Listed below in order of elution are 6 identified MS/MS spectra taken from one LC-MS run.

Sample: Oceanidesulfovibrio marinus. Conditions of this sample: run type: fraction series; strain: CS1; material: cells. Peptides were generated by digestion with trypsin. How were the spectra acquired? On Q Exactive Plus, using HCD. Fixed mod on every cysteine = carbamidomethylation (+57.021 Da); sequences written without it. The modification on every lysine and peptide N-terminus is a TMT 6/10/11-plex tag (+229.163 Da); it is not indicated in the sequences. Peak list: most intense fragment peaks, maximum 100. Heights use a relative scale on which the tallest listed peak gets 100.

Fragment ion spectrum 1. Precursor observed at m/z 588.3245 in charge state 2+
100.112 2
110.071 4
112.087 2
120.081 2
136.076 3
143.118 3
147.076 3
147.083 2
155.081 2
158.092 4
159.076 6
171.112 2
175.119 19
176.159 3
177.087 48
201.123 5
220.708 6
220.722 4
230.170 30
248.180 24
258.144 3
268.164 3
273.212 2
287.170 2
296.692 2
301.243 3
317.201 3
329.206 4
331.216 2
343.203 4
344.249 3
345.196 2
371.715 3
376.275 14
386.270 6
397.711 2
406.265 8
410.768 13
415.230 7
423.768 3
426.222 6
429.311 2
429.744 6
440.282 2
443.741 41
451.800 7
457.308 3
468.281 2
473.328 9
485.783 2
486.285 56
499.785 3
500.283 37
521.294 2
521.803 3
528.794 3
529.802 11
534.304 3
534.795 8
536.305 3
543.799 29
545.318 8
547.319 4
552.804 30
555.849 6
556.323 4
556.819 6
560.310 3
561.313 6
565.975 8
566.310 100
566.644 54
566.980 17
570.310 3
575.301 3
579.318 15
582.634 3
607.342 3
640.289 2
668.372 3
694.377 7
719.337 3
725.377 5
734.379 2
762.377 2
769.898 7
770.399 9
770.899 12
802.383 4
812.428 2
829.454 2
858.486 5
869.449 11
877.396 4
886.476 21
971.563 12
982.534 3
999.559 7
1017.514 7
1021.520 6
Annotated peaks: 112.087 (immonium R-NH3); 159.076 (y2-H2O); 177.087 (y2); 230.170 (tag ion); 258.144 (SGI internal); 371.715 (b5++); 386.270 (b1); 415.230 (b6++); 429.311 (a2); 440.282 (b2-NH3); 443.741 (b7++); 457.308 (b2); 500.283 (b8++); 534.795 (b9-H2O++); 543.799 (b9++); 579.318 (prec-H2O++); 668.372 (b4-NH3); 719.337 (y8); 812.428 (b6-NH3); 829.454 (b6); 869.449 (b7-NH3); 886.476 (b7); 971.563 (a8); 982.534 (b8-NH3); 999.559 (b8)
ID: RAPMGSGISA
Confidence in the match: confident
Mods: only the fixed ones; Elemental formula: C46[13C]4H87N14[15N]O15S; Backbone bonds with an ion: 7 of 9

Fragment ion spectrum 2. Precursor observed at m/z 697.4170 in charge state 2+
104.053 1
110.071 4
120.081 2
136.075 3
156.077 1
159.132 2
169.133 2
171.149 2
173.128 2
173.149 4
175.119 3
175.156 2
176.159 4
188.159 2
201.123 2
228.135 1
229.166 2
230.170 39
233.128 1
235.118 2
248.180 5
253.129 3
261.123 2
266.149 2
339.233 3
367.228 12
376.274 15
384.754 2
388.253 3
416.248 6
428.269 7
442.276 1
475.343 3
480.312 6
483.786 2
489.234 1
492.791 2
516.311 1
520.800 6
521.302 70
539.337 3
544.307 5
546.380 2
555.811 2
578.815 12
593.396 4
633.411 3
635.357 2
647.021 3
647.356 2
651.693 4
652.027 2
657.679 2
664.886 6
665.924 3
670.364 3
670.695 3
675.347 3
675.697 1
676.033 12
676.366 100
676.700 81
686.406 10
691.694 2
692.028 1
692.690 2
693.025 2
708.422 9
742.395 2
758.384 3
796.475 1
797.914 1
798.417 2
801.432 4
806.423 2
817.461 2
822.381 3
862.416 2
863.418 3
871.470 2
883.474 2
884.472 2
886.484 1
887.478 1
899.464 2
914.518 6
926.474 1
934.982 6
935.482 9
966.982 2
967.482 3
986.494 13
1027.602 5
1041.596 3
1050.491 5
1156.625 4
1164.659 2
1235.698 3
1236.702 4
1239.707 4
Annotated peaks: 110.071 (immonium H); 120.081 (immonium F); 136.075 (immonium Y); 230.170 (tag ion); 339.233 (a1); 367.228 (b1); 376.274 (y1); 480.312 (b2); 539.337 (y2); 593.396 (b3); 686.406 (y3); 708.422 (b4); 801.432 (y4); 914.518 (y5); 1027.602 (y6)
ID: HLLDFYK
Confidence in the match: probable
Mods: only the fixed ones; Elemental formula: C62[13C]8H106N12[15N]2O15; Backbone bonds with an ion: 6 of 6

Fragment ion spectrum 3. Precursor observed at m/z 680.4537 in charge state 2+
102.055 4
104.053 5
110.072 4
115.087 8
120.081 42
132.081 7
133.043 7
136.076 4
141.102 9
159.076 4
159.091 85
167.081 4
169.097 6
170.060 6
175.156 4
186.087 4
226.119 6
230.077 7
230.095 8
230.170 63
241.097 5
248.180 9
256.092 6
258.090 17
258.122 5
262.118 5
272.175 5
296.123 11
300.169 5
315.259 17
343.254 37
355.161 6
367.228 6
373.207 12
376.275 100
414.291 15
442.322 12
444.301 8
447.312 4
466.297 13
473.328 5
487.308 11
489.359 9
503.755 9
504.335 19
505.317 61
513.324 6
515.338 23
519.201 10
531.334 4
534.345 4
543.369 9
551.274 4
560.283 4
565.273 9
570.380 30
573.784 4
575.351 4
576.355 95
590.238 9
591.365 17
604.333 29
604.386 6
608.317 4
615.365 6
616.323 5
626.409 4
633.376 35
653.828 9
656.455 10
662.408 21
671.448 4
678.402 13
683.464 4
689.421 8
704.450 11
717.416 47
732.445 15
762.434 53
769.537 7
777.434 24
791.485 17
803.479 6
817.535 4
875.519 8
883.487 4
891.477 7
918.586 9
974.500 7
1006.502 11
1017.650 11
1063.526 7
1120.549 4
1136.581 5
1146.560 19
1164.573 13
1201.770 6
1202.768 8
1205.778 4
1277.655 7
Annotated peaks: 230.170 (tag ion); 315.259 (a1); 343.254 (b1); 376.275 (y1); 442.322 (b2); 447.312 (y2); 534.345 (y3); 543.369 (b3); 591.365 (y4); 656.455 (b4); 671.448 (prec-H2O++); 704.450 (y5); 769.537 (b5); 817.535 (y6); 918.586 (y7); 1017.650 (y8)
ID: IVTLLGSAK
Confidence in the match: confident
Mods: only the fixed ones; Elemental formula: C57[13C]8H116N12[15N]2O16; Backbone bonds with an ion: 8 of 8
Likely co-fragmented peptide: TLCIPCFNAVEQK [z=3] - 444.301 (b2); 504.335 (y2); 604.333 (b3); 633.376 (y3); 717.416 (b4); 732.445 (y4); 803.479 (y5); 974.500 (b6)

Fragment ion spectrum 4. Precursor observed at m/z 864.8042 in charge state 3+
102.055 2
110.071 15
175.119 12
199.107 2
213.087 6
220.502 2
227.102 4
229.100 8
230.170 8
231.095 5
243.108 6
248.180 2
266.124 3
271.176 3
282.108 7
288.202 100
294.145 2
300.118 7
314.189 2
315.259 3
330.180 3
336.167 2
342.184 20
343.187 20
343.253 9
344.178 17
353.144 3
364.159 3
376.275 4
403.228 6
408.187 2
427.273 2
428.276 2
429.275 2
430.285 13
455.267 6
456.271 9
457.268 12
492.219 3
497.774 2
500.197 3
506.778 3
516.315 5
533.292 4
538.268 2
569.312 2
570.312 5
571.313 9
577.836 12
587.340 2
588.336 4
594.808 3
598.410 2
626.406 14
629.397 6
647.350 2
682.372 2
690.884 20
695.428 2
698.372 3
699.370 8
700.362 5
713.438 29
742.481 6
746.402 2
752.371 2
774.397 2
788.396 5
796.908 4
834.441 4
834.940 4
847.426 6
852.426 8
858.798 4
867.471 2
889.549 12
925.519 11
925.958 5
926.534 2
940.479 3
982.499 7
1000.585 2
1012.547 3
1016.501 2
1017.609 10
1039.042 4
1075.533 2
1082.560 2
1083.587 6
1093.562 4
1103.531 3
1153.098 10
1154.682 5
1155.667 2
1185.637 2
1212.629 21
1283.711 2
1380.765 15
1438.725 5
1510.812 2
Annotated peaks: 102.055 (immonium E); 110.071 (immonium H); 175.119 (y1); 199.107 (EP-CO internal); 213.087 (PD internal); 227.102 (EP internal); 230.170 (tag ion); 266.124 (HQ internal); 271.176 (y2-NH3); 282.108 (SPD-H2O internal); 288.202 (y2); 300.118 (SPD internal); 315.259 (a1); 343.253 (b1); 364.159 (PEH internal); 403.228 (y3); 430.285 (b2); 492.219 (PEHQ internal); 500.197 (PDSAE internal); 516.315 (y4); 577.836 (y9++); 598.410 (a4); 626.406 (b4); 629.397 (y5); 682.372 (y11-NH3++); 690.884 (y11++); 695.428 (b5-H2O); 713.438 (b5); 742.481 (y6); 746.402 (y12-H2O++); 752.371 (PEHQFL internal); 788.396 (b13++); 834.441 (y14++); 834.940 (y14++ M+1); 852.426 (b14++); 858.798 (prec-H2O+++); 889.549 (y7); 925.519 (b7); 925.958 (b15++); 940.479 (y16++); 982.499 (b16++); 1000.585 (y8-NH3); 1012.547 (b8); 1017.609 (y8); 1039.042 (b17++); 1083.587 (b9); 1153.098 (b19++); 1212.629 (b10); 1283.711 (y10); 1380.765 (y11); 1438.725 (b12)
ID: LSPVSPDSAEPEHQFLLIDLR
Confidence in the match: confident
Mods: only the fixed ones; Elemental formula: C114[13C]4H187N28[15N]O36; Backbone bonds with an ion: 18 of 20

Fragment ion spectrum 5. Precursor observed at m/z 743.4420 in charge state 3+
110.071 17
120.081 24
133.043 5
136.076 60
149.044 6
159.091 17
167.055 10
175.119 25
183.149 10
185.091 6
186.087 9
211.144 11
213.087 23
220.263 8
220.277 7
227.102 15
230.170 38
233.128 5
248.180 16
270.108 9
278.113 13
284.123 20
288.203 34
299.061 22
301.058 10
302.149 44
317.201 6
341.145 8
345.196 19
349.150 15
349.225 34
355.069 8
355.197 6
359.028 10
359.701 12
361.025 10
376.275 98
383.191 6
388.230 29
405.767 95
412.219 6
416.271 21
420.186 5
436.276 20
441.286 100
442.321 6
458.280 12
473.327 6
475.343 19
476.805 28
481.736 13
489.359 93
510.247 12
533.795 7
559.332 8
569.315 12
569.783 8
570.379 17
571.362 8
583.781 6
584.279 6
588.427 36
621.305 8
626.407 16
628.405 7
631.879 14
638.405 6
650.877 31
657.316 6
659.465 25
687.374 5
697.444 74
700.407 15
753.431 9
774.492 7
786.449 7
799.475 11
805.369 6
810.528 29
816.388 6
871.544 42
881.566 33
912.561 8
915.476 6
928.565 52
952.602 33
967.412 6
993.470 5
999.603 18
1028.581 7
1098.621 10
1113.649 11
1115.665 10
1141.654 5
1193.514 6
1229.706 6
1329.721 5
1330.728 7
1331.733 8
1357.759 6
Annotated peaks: 136.076 (immonium Y); 230.170 (tag ion); 270.108 (GPD internal); 284.123 (PDA internal); 317.201 (b1); 341.145 (AGPD internal); 349.150 (AYN internal); 376.275 (y1); 383.191 (PDAV internal); 416.271 (b2); 420.186 (AAYN internal); 436.276 (y6++); 489.359 (y2); 588.427 (y3); 626.407 (b4); 659.465 (y4); 697.444 (b5); 774.492 (y5); 810.528 (b6); 871.544 (y6); 881.566 (b7); 928.565 (y7); 952.602 (b8); 999.603 (y8); 1113.649 (y9); 1115.665 (b9); 1229.706 (b10); 1330.728 (y11-NH3); 1331.733 (y11-NH3 M+1); 1357.759 (b12)
ID: SVPLALAAYNAGPDAVLK
Confidence in the match: confident
Mods: only the fixed ones; Elemental formula: C97[13C]8H172N22[15N]2O28; Backbone bonds with an ion: 16 of 17
Likely co-fragmented peptide: DIIEVLADNVR [z=2] - 175.119 (y1); 388.230 (y3); 458.280 (b2); 571.362 (b3); 687.374 (y6); 700.407 (b4); 786.449 (y7); 799.475 (b5); 912.561 (b6); 1098.621 (b8); 1141.654 (y10)

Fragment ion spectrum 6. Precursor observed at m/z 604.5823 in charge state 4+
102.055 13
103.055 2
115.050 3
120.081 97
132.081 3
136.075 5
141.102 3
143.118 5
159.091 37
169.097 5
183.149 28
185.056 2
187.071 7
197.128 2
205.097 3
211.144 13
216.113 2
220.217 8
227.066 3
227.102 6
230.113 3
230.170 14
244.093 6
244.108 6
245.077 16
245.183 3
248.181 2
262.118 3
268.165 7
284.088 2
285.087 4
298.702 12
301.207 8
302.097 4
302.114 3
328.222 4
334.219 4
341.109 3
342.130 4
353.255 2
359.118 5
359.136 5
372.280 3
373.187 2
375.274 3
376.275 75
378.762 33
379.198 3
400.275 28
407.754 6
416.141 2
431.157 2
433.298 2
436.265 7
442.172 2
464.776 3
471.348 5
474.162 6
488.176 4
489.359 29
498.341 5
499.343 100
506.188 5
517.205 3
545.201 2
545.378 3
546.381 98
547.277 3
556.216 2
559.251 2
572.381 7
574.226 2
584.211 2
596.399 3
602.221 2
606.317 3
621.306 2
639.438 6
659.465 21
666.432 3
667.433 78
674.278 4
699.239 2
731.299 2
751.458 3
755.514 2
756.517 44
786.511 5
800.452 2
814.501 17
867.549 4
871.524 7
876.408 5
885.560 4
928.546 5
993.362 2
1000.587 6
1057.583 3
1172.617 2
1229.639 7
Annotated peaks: 102.055 (immonium E); 115.050 (GG internal); 120.081 (immonium F); 141.102 (PA-CO internal); 159.091 (immonium W); 169.097 (PA internal); 183.149 (PL-CO internal); 187.071 (GE internal); 197.128 (VP internal); 205.097 (FG internal); 211.144 (PL internal); 216.113 (GW-CO internal); 227.066 (ED-H2O internal); 227.102 (EP internal); 230.170 (tag ion); 244.093 (GGE internal); 244.108 (GW internal); 245.077 (ED internal); 245.183 (y2++); 262.118 (FGG internal); 268.165 (VPA internal); 284.088 (GED-H2O internal); 301.207 (b1); 302.097 (GED internal); 302.114 (WD internal); 342.130 (DEP internal); 359.118 (GGED internal); 359.136 (DGW internal); 372.280 (a2); 373.187 (PAFG internal); 376.275 (y1); 378.762 (y5++); 400.275 (b2); 431.157 (WDE internal); 471.348 (a3); 474.162 (DGWD internal); 488.176 (EDGW internal); 489.359 (y2); 499.343 (b3); 546.381 (y3); 559.251 (PAFGGE internal); 596.399 (b4); 639.438 (a5); 659.465 (y4); 667.433 (b5); 756.517 (y5); 786.511 (a6); 814.501 (b6); 867.549 (y6-H2O); 871.524 (b7); 885.560 (y6); 928.546 (b8); 1000.587 (y7); 1057.583 (b9); 1172.617 (b10); 1229.639 (b11)
ID: AVVPAFGGEDGWDEPLGLK
Confidence in the match: confident
Mods: only the fixed ones; Elemental formula: C106[13C]8H173N23[15N]2O32; Backbone bonds with an ion: 18 of 18